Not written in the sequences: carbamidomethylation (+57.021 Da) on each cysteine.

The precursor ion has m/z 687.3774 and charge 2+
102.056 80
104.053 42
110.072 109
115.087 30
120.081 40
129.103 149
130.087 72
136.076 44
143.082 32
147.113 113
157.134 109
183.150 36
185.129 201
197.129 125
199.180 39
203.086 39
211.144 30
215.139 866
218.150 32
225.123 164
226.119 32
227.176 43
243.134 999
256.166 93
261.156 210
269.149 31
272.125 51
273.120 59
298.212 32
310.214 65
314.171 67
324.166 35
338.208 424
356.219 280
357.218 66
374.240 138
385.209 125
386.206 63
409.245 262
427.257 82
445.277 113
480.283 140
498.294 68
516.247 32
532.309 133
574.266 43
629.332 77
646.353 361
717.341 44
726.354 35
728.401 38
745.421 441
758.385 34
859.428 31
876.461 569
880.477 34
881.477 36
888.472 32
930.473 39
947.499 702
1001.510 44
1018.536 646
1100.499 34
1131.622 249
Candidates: {"ELLAAMVNSALNK": "99%"}
PTMs: none
Formula: C59H104N16O19S
Calculated monoisotopic mass: 1372.7384 Da
Bond coverage: 11 of 12
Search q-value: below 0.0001
From protein: Glycine--tRNA ligase beta subunit (glyS, Q7MB99)
Organism: Photorhabdus laumondii
Precursor neutral mass: 1372.740 Da
Residues the ladder does not order: E1-L2
Fragment annotation: 102.056: a1 | 104.053: immonium M | 115.087: internal-AA-CO | 129.103: y1-H2O | 130.087: y1-NH3 | 143.082: internal-AA | 147.113: y1 | 157.134: internal-LA-CO | 185.129: internal-LA | 199.180: internal-LL-CO | 203.086: internal-AM | 215.139: a2 | 225.123: b2-H2O | 227.176: internal-LL | 243.134: b2 | 256.166: internal-LAA | 261.156: y2 | 273.120: internal-NSA | 298.212: internal-LLA | 338.208: b3-H2O | 356.219: b3 | 357.218: y3-NH3 | 374.240: y3 | 386.206: internal-NSAL | 409.245: b4-H2O | 427.257: b4 | 445.277: y4 | 480.283: b5-H2O | 498.294: b5 | 532.309: y5 | 629.332: b6 | 646.353: y6 | 728.401: b7 | 745.421: y7 | 859.428: y8-NH3 | 876.461: y8 | 930.473: y9-NH3 | 947.499: y9 | 1001.510: y10-NH3 | 1018.536: y10 | 1131.622: y11

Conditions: The sample was taken from Photorhabdus laumondii. The enzyme used for digestion was trypsin. Tandem mass spectra were obtained on Q Exactive.